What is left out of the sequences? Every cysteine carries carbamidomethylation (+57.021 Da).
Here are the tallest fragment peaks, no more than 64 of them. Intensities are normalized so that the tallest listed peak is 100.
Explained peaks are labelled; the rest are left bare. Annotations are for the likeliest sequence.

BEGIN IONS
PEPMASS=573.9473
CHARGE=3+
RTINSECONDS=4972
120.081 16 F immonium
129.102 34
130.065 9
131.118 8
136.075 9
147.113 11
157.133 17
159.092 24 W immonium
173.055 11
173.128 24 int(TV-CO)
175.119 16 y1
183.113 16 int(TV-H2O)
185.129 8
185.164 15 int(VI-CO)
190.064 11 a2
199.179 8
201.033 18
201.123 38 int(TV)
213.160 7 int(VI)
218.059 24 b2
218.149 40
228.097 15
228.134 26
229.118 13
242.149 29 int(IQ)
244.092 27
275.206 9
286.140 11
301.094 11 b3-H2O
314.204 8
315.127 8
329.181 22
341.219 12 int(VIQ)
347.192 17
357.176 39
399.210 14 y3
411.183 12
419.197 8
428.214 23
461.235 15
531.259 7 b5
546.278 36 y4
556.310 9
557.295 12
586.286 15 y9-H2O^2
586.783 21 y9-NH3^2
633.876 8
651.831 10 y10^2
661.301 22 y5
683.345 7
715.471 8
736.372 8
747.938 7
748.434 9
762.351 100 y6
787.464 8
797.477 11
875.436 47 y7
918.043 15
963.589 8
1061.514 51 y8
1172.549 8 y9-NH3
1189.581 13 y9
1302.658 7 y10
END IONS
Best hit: GCTVIQWITDFSHR
ID confidence: 99%
Molecular formula: C76H114N22O22S
Precursor error: +0.1 ppm
Explained intensity: 53%
Neutral mass: 1718.820 Da
Order not fixed by the main ion series: G1-C2, T3-V4, S12-H13

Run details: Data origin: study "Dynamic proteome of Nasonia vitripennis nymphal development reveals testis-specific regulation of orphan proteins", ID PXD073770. Sample: Nasonia vitripennis. Digestion: trypsin. Source instrument: Q Exactive HF.